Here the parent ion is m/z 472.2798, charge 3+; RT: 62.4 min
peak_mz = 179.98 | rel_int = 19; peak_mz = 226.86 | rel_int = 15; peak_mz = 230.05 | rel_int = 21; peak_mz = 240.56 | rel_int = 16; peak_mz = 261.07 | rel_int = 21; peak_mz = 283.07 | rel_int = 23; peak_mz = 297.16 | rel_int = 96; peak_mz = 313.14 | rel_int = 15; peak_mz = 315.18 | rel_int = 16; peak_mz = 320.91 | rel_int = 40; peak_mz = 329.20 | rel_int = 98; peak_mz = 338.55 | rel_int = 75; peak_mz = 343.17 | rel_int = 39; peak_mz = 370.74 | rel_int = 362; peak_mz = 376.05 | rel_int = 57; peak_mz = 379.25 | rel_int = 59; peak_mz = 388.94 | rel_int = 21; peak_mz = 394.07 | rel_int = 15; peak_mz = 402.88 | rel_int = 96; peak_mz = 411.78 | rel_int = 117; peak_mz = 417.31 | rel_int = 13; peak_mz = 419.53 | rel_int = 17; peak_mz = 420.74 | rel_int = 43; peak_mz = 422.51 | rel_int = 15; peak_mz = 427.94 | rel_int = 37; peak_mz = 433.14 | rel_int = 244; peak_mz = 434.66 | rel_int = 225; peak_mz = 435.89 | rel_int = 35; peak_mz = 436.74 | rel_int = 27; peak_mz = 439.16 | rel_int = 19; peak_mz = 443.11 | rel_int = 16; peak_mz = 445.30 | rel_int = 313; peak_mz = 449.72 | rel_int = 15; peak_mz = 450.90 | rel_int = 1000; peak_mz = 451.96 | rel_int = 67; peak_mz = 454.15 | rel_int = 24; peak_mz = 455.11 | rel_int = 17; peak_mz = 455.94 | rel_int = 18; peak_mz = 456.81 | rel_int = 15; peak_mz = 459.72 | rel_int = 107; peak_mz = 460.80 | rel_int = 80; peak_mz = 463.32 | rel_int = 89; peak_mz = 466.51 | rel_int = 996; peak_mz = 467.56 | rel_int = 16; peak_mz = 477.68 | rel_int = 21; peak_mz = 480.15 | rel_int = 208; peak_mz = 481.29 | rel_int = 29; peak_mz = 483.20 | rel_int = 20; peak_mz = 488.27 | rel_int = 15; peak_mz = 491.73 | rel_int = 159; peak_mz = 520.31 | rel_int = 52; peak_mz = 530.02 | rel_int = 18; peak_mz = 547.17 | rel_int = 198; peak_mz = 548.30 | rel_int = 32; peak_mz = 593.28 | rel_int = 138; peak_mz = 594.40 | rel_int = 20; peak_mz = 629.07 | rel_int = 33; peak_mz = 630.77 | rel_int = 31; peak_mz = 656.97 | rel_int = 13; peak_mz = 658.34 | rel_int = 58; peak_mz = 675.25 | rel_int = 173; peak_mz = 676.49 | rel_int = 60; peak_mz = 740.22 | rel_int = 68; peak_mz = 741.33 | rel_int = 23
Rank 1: [+229.1629]-IHLM[+15.9949]QNGK[+229.1629]
Confidence: 99%
Molecular formula: C56[13C]8H109N15[15N]2O16S
Theoretical neutral mass: 1413.8168 Da
Error: +0.5 ppm
Matched intensity: 54%
Bond coverage: 7 of 7
Precursor neutral mass: 1413.818 Da
Residues the ladder does not order: none
Peak assignments: 297.16: b3++, 343.17: b1+, 370.74: b4++, 376.05: y1+, 411.78: y5++, 433.14: y2+, 434.66: b5++, 466.51: prec-H2O+++, 480.15: b2+, 481.29: b2+ isotope, 491.73: b6++, 520.31: b7++, 547.17: y3+, 548.30: y3+ isotope, 593.28: b3+, 594.40: b3+ isotope, 675.25: y4+, 740.22: b4+, 741.33: b4+ isotope

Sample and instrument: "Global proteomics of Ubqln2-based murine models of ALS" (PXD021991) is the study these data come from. Species in the dataset: Homo sapiens and Mus musculus. Sample conditions: material: hippocampus; tmt channels: Ubqln2 knockout and wild type littermates mixed; method: TMT10-plex SPS-MS3, Orbitrap Fusion; fraction: 7. Peptides were generated by digestion with trypsin. The technique used to fragment the peptides was CID. MS2 resolution: low (0.5 m/z tolerance).